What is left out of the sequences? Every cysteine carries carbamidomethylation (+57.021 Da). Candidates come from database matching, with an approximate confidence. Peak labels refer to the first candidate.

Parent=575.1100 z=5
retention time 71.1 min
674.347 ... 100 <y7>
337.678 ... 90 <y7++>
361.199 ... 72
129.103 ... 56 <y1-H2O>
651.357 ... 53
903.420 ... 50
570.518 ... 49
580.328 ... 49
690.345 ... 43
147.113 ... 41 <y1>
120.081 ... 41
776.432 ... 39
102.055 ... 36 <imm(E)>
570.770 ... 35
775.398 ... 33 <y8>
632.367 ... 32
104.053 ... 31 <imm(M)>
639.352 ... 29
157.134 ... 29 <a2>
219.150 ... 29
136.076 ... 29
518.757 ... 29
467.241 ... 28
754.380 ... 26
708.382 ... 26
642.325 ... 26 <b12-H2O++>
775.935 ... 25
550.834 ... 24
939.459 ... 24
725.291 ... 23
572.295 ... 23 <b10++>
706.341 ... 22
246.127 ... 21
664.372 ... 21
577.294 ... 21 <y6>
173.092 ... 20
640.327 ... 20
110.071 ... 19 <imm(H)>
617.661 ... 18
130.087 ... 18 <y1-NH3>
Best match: ALN(deam)DHHVLLEGTLLKPNMVTPGSQSAK [unlikely, 30%]; alternatively ALNDHHVLLEGTLLKPNMVTPGSQSAK picked at isotope +1 [unlikely, 15%]; alternatively ALNDHHVLLEGTLLKPN(deam)MVTPGSQSAK [unlikely, 5%]

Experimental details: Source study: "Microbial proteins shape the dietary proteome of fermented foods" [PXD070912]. Experimental condition: material: tempeh; extract: SDS lysate, S-Trap tryptic peptides. Enzymatic digestion was performed using trypsin. Tandem mass spectra were obtained on Orbitrap Exploris 480 by means of HCD fragmentation.